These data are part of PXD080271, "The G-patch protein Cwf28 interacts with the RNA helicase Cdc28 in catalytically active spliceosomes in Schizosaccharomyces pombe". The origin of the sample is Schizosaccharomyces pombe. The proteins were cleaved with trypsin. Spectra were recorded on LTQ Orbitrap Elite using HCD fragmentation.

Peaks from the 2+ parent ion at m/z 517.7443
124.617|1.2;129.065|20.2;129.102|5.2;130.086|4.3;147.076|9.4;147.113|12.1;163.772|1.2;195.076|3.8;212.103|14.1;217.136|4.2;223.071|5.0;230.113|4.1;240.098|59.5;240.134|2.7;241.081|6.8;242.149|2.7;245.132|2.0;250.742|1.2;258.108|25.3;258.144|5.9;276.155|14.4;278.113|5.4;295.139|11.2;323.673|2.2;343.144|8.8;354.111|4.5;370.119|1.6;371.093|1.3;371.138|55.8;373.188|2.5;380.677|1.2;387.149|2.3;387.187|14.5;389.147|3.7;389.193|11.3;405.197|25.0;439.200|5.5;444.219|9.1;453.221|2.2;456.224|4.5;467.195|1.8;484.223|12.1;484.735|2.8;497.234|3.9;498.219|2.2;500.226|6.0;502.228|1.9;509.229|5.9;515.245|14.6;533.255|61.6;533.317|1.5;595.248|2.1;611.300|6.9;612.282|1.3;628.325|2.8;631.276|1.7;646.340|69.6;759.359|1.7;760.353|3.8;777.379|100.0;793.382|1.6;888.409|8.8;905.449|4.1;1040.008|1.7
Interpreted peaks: [(147.113, "y1+ +K"), (276.155, "y2+ +E"), (405.197, "y3+ +E"), (533.255, "y4+ +Q"), (646.340, "y5+ +L"), (323.673, "y5++"), (777.379, "y6+ +M"), (389.193, "y6++"), (453.221, "y7++ +Q"), (258.108, "b2+ +EQ"), (389.147, "b3+ +M"), (502.228, "b4+ +L"), (129.102, "y1-H2O+"), (130.086, "y1-NH3+"), (258.144, "y2-H2O+"), (387.187, "y3-H2O+"), (515.245, "y4-H2O+"), (628.325, "y5-H2O+"), (760.353, "y6-NH3+"), (380.677, "y6-NH3++"), (888.409, "y7-NH3+"), (444.219, "y7-H2O++"), (240.098, "b2-H2O+"), (241.081, "b2-NH3+"), (371.138, "b3-H2O+"), (484.223, "b4-H2O+"), (612.282, "b5-H2O+"), (230.113, "a2+"), (509.229, "p-NH3++"), (217.136, "internal-ML-CO"), (242.149, "internal-LQ"), (245.132, "internal-ML"), (373.188, "internal-QML"), (387.149, "internal-QEE")]
Ranked matches: {"EQMLQEEK": "99%"}
Modified residues: none; Calculated monoisotopic mass: 1033.4750 Da; Precursor error: -0.9 ppm; Explained intensity: 80%; Observed mass: 1033.474 Da; Residues whose order the peaks leave open: none